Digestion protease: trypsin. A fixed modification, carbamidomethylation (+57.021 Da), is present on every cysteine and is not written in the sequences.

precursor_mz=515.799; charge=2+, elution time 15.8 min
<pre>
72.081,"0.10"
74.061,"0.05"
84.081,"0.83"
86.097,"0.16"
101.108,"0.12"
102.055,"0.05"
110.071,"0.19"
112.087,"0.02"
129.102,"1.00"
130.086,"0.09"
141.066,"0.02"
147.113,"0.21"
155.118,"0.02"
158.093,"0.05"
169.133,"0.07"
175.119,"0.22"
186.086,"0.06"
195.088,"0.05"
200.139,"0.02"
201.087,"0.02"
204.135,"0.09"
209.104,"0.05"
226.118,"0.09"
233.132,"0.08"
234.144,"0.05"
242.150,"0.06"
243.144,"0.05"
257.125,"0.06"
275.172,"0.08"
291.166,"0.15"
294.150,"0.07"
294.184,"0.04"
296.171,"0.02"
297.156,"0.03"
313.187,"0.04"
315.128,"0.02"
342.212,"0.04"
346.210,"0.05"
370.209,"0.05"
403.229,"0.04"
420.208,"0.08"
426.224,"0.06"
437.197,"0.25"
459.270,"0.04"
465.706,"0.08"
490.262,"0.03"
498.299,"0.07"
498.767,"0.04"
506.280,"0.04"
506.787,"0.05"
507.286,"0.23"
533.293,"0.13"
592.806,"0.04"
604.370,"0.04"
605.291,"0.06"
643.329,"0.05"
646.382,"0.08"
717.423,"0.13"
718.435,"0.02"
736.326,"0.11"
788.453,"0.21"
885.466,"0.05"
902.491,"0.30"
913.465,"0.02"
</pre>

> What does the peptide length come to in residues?
Its length is 10 residues.

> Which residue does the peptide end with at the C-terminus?
K, lysine.

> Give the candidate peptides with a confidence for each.
KNAAILEGSK [99%]

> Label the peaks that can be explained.
  147.113 y1+ +K
  234.144 y2+ +S
  291.166 y3+ +G
  420.208 y4+ +E
  533.293 y5+ +L
  646.382 y6+ +I
  717.423 y7+ +A
  788.453 y8+ +A
  902.491 y9+ +N
  243.144 b2+ +KN
  498.299 b5+ +AAI
  129.102 y1-H2O+
  130.086 y1-NH3+
  885.466 y9-NH3+
  226.118 b2-NH3+
  296.171 b3-H2O+
  297.156 b3-NH3+
  101.108 a1+
  506.787 parent-H2O++
  507.286 parent-NH3++
  257.125 int. NAA
  370.209 int. NAAI
  84.081 imm(K-NH3)
  86.097 imm(L/I)
  102.055 imm(E)